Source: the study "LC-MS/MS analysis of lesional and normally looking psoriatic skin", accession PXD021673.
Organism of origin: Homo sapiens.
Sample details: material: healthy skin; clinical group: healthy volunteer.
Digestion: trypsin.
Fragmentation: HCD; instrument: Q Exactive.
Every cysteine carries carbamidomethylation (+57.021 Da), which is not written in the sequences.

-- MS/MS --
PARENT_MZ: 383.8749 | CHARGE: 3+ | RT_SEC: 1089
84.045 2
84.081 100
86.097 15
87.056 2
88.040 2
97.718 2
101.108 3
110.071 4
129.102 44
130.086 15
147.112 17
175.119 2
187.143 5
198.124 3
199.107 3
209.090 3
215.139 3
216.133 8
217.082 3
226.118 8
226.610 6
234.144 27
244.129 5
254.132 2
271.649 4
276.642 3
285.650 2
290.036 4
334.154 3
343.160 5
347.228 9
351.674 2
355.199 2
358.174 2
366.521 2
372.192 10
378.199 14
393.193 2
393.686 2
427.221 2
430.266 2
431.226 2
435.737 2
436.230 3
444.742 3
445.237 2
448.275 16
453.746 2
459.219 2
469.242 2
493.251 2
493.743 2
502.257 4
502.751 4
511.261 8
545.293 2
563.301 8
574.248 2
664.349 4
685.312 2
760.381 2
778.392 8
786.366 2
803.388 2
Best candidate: KDKNTDTLSK
Match probability: 99%
Mods: none | Formula: C47H84N14O19 | Precursor mass error: -0.7 ppm | Bonds covered: 9 of 9 | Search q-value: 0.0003 | Protein: Filaggrin (FLG, P20930) | Location: 21-30 | Organism: Homo sapiens | Observed mass: 1148.603 Da | Stretches of unproven order: none
Ion assignments: 84.081 (imm. K-NH3), 86.097 (imm. L/I), 87.056 (imm. N), 88.040 (imm. D), 101.108 (a1), 129.102 (y1-H2O), 130.086 (y1-NH3), 147.112 (y1), 187.143 (int TL-CO), 215.139 (int TL), 216.133 (a2), 217.082 (int TD), 226.118 (b2-H2O), 234.144 (y2), 244.129 (b2), 285.650 (b5-NH3++), 343.160 (b6-NH3++), 347.228 (y3), 351.674 (b6++), 355.199 (b3-NH3), 358.174 (int DKN), 378.199 (precursor-NH3+++), 393.193 (b7-H2O++), 393.686 (b7-NH3++), 430.266 (y4-H2O), 444.742 (y8-H2O++), 445.237 (y8-NH3++), 448.275 (y4), 453.746 (y8++), 459.219 (int DKNT), 469.242 (b4-NH3), 493.251 (b9-H2O++), 493.743 (b9-NH3++), 502.257 (b9++), 502.751 (y9-NH3++), 511.261 (y9++), 545.293 (y5-H2O), 563.301 (y5), 664.349 (y6), 685.312 (b6-NH3), 760.381 (y7-H2O), 778.392 (y7), 786.366 (b7-NH3), 803.388 (b7)